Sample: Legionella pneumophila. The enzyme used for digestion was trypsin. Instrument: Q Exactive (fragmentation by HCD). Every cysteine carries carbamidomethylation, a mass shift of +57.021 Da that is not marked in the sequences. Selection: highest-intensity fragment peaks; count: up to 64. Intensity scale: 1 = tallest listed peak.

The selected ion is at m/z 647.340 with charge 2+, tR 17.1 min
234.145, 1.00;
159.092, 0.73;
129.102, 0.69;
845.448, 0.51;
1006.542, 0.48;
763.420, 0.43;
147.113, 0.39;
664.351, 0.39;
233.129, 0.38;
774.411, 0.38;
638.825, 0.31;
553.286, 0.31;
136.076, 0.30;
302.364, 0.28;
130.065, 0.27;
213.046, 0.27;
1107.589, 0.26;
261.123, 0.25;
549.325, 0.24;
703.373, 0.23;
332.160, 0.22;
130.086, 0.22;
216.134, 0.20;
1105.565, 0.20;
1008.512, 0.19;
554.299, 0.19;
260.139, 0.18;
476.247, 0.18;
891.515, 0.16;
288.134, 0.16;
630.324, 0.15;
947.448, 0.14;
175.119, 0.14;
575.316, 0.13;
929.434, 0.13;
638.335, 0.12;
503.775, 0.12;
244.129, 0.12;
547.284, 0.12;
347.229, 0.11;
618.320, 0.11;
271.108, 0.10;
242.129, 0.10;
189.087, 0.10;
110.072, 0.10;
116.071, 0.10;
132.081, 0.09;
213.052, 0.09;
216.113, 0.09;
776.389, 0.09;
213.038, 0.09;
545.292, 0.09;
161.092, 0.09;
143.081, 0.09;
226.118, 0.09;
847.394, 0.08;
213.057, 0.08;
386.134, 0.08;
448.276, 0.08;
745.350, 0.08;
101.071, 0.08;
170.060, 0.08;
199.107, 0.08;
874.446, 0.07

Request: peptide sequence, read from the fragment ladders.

Taking the precursor at m/z 647.340 with its charge of 2+, we get a neutral mass of 1292.665 Da.

y series, read from the C-terminus, beginning at water plus a proton (19.018):
y1 147.113: +128.095 = K
y2 234.145: +87.032 = S
y3 347.229: +113.084 = L/I
y4 448.276: +101.047 = T
y5 549.325: +101.049 = T
y6 664.351: +115.026 = D
y7 763.420: +99.069 = V
y8 891.515: +128.095 = K
y9 1006.542: +115.027 = D
y10 1107.589: +101.047 = T
From the final y ion to the full peptide (MH+): 186.08 = W

The b ions, taken from the N-terminus, build up from a proton (1.007):
b2 288.134: +287.127 = a gap that fits M + R, or T + W (order open)
b ion 630.324: +342.190 = a gap that fits R + W (order open)
b ion 745.350: +115.026 = D
b ion 947.448: +202.098 = tentatively T + T
What is left from the last b ion to MH+ less water: 328.21 = a gap of unknown composition

The peptide WTDKVDTTISK is the match, with a theoretical mass of 1292.661 Da. The ladders do not distinguish L from I.

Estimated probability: 99%
Assigned peaks:
ion	m/z
y1	147.113
y2	234.145
y3	347.229
y4	448.276
y5	549.325
y6	664.351
y7	763.420
y8	891.515
y9	1006.542
y9^2	503.775
y10	1107.589
y10^2	554.299
b2	288.134
b5	630.324
b6	745.350
b8	947.448
y1-18	129.102
y1-17	130.086
y2-18	216.134
y10-18^2	545.292
b8-18	929.434
a2	260.139
p-18^2	638.335
p-17^2	638.825
internal DK	244.129
imm(W)	159.092
Probable second peptide in the scan: STPYAAQVATER [z=2] - y1 175.119, b2 189.087, y4 476.247, y5 575.316, y6 703.373, y7 774.411, y8 845.448, y9 1008.512, y10 1105.565